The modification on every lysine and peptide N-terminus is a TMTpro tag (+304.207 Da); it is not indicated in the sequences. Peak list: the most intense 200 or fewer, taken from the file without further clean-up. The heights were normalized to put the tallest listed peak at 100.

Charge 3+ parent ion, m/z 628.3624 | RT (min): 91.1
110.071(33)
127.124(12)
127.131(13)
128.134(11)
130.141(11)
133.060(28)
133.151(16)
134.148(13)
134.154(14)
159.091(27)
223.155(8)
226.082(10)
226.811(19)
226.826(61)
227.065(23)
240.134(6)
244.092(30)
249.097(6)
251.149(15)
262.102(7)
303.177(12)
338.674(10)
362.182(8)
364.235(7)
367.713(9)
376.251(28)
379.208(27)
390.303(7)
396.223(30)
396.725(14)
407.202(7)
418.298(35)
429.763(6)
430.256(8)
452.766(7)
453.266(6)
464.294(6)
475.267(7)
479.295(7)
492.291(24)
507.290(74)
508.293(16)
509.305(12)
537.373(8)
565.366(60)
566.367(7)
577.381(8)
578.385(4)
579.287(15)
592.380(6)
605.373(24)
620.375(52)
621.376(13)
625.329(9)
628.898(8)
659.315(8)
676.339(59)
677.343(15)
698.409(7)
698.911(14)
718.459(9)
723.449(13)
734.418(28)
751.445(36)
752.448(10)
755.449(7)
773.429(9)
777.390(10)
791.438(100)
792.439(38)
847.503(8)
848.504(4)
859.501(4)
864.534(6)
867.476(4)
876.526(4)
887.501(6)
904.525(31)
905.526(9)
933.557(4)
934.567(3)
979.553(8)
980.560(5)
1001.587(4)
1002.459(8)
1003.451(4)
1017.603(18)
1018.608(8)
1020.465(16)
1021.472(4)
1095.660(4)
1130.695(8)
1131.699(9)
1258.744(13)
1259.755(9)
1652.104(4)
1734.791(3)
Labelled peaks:
mz,ion
262.10,y2 +EN
625.33,y5 +HLL
979.55,y8 +LLQ
376.25,b1 +A
507.29,b2 +M
620.38,b3 +L
734.42,b4 +N
791.44,b5 +G
904.53,b6 +I
1017.60,b7 +L
1130.70,b8 +L
1258.74,b9 +Q
698.41,b10^2 +H
244.09,y2-18
773.43,b5-18
887.50,b6-17
479.30,a2
592.38,a3
876.53,a6
364.24,HLL internal
379.21,LQH internal
492.29,LLQH internal
110.07,Imm-H
127.12,reporter ion
127.13,reporter ion
128.13,reporter ion
130.14,reporter ion
133.15,reporter ion
134.15,reporter ion
134.15,reporter ion
508.29,b2 M+1
621.38,b3 M+1
792.44,b5 M+1
905.53,b6 M+1
980.56,y8 M+1
1018.61,b7 M+1
1131.70,b8 M+1
1259.76,b9 M+1
Likeliest peptide: AMLNGILLQHLLEN [0.99]
PTMs: only the fixed ones
Molecular formula: C78[13C]7H144N20[15N]2O23S
Theoretical neutral mass: 1882.0671 Da
Precursor error: -0.9 ppm
Share of listed intensity explained: 48%
Bond coverage: 11 of 13
Residues the ladder does not order: E13-N14

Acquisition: Digestion protease: trypsin. The spectra were recorded on Orbitrap Fusion Lumos.